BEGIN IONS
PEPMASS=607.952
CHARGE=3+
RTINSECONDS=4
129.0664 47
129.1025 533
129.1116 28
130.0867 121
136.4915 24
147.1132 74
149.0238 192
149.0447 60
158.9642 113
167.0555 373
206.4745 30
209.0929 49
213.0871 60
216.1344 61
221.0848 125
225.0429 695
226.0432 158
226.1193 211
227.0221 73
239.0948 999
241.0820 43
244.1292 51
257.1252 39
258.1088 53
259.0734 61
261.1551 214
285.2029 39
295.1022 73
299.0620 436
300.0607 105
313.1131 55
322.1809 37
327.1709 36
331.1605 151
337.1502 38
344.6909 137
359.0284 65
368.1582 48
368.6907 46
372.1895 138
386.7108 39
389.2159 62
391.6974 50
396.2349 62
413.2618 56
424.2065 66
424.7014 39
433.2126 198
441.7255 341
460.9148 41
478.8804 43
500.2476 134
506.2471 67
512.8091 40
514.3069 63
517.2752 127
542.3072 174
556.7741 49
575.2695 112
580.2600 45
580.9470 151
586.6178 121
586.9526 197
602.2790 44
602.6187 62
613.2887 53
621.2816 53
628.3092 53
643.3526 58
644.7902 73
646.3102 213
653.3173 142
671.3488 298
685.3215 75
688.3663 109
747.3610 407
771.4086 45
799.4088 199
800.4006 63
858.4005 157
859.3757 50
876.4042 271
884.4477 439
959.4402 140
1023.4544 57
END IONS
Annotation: {"129.1025": "y1-H2O", "129.1116": "a1", "130.0867": "y1-NH3", "147.1132": "y1", "244.1292": "y2-NH3", "261.1551": "y2", "285.2029": "b2", "327.1709": "b5-H2O++", "372.1895": "y3-NH3", "389.2159": "y3", "391.6974": "b6-NH3++", "396.2349": "b3-NH3", "413.2618": "b3", "500.2476": "y4-NH3", "514.3069": "a4", "517.2752": "y4", "542.3072": "b4", "580.2600": "b9-NH3++", "586.6178": "p-CH4SO+++", "586.9526": "p-CH4SO+++ 13C", "602.2790": "p-NH3+++", "602.6187": "p-NH3+++ 13C", "628.3092": "y5-H2O", "643.3526": "a5", "644.7902": "b10-NH3++", "646.3102": "y5", "671.3488": "b5", "747.3610": "y6", "771.4086": "a6", "799.4088": "b6", "858.4005": "y7-H2O", "859.3757": "y7-NH3", "876.4042": "y7", "959.4402": "y8-CH4SO", "1023.4544": "y8"}
First choice: RKQEEQM(ox)ETEQQNK (prob. 0.99)
Mods: oxidation on M7
Molecular formula: C71H120N24O30S
Calculated monoisotopic mass: 1820.8323 Da
Cleavages seen: 12 of 13
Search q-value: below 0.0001
Source protein: PC4 and SFRS1-interacting protein (PSIP1, O75475)
Organism: Homo sapiens
Observed mass: 1820.834 Da
Order not fixed by the main ion series: R1-K2

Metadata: Sample source (organism): Homo sapiens. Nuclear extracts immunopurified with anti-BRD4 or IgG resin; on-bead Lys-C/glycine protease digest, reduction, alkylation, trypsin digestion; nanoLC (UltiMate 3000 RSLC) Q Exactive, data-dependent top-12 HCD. Recorded for this sample: material: nuclear extract of leukemia cells; extract: BRD4 immunopurification, on-bead digest. Proteolytic enzyme: trypsin. The fragmentation method was HCD, and the measurements were made on Q Exactive.